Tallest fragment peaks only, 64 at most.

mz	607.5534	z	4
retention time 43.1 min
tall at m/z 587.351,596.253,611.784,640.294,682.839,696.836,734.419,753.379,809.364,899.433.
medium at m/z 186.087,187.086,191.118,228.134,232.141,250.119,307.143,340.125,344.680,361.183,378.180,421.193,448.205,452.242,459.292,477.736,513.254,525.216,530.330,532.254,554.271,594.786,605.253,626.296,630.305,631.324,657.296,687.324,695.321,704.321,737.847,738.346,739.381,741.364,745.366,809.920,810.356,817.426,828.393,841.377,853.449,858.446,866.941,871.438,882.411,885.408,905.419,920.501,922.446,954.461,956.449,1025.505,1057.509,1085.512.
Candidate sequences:
1) RRYPDASGGFN(deam)GLILNVAM(ox)AC(cam)K (98%)
Mods: deamidation on N11, oxidation on M19 and carbamidomethylation on C21
Elemental formula: C104H167N31O32S2
Calculated monoisotopic mass: 2426.1835 Da
Precursor mass error: +0.4 ppm
Neutral mass: 2426.184 Da
Residues whose order the peaks leave open: R1-D5, A6-F10, C21-K22
Peak labels: int LN 228.134; y2 307.143; b5++ 344.680; y3 378.180; y4 525.216; y5-CH4SO 532.254; b10++ 554.271; y5 596.253; b11++ 611.784; y6-CH4SO 631.324; b12++ 640.294; y6 695.321; b13++ 696.836; y7-CH4SO 745.366; b14++ 753.379; y7 809.364; b15++ 809.920; y8-CH4SO 858.446; b16++ 866.941; y8-NH3 905.419; y8 922.446; b19++ 1025.505

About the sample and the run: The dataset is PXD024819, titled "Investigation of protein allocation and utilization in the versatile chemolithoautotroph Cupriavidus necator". Organism(s): Cupriavidus necator H16. Sample details: strain: H16 (DSM 428); genome: GCA_000009285.2; material: whole cells; setting: chemostat steady state; medium: minimal medium, ammonium limitation (fructose carbon source); dilution rate: 0.20 per hour. The peptides result from digestion with trypsin. Setup: Q Exactive HF, HCD.